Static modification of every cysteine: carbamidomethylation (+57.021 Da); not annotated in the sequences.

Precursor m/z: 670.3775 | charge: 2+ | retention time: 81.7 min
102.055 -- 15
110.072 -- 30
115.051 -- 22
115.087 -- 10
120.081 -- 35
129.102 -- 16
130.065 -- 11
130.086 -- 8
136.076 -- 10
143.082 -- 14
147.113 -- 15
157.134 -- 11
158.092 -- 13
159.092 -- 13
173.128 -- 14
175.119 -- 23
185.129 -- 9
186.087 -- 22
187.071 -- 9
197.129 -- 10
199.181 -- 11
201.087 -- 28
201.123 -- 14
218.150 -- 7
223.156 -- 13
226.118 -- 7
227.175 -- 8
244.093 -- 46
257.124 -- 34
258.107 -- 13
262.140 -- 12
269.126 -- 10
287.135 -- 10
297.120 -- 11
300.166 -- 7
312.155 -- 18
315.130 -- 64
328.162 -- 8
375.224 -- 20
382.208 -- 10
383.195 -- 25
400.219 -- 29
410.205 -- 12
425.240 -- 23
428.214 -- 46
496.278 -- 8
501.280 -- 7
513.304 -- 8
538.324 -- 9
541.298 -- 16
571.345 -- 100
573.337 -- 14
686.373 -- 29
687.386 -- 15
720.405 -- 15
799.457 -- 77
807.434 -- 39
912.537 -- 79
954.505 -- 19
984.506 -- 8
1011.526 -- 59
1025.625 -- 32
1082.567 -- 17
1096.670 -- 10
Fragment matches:
- 147.113: y1
- 262.140: y2
- 375.224: y3
- 571.345: y5
- 686.373: y6
- 799.457: y7
- 912.537: y8
- 1025.625: y9
- 1096.670: y10
- 115.051: b2
- 244.093: b3
- 315.130: b4
- 428.214: b5
- 541.298: b6
- 129.102: y1-H2O
- 130.086: y1-NH3
- 297.120: b4-H2O
- 410.205: b5-H2O
- 287.135: a4
- 400.219: a5
- 513.304: a6
- 157.134: internal-AL-CO
- 185.129: internal-AL
- 187.071: internal-GE
- 197.129: internal-PV
- 199.181: internal-LI-CO
- 201.087: internal-EA
- 227.175: internal-LI
- 258.107: internal-GEA
- 312.155: internal-DPV
- 425.240: internal-IDPV
- 102.055: imm. E
Proposed peptide: GGEALIIDPVLDK
Certainty: 99%
Competing matches: none
PTMs: none
Calculated monoisotopic mass: 1338.7395 Da
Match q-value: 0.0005
Observed mass: 1338.740 Da
Residues whose order the peaks leave open: P9-V10

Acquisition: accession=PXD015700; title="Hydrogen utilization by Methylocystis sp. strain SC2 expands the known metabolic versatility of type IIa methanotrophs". The sample is from Methylocystis hydrogenophila. Enzymatic digestion was performed using trypsin. Mass spectrometer used: Q Exactive.